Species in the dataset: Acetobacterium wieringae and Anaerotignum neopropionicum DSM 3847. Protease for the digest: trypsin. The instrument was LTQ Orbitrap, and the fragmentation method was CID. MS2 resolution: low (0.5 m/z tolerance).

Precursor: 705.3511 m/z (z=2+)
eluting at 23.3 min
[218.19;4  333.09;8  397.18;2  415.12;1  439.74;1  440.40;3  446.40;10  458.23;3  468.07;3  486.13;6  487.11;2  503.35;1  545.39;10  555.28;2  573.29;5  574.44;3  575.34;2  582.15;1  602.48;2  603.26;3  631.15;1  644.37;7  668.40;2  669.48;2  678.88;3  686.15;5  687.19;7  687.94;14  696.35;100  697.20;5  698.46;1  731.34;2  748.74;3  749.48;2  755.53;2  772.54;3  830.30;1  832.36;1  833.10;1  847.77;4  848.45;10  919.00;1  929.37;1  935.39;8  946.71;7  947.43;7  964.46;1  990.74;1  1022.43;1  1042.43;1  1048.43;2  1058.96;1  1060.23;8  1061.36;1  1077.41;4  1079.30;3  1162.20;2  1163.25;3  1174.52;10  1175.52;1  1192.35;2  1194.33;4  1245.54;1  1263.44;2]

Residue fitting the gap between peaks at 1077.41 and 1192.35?
It works out to 114.94, which fits aspartate (D) (residue mass 115.03).

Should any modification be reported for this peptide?
None.

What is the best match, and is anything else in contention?
QSDGSYQVVIDAK
How sure: 99%

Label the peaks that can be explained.
y2+ = 218.19; y3+ = 333.09; y4+ = 446.40; b5-NH3+ = 458.23; y5+ = 545.39; y6+ = 644.37; precursor-H2O++ = 696.35; y7+ = 772.54; b8-NH3+ = 848.45; y8+ = 935.39; b9-NH3+ = 947.43; b10+ = 1077.41; b11-H2O+ = 1174.52; b11+ = 1192.35

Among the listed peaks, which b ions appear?
b10 and b11.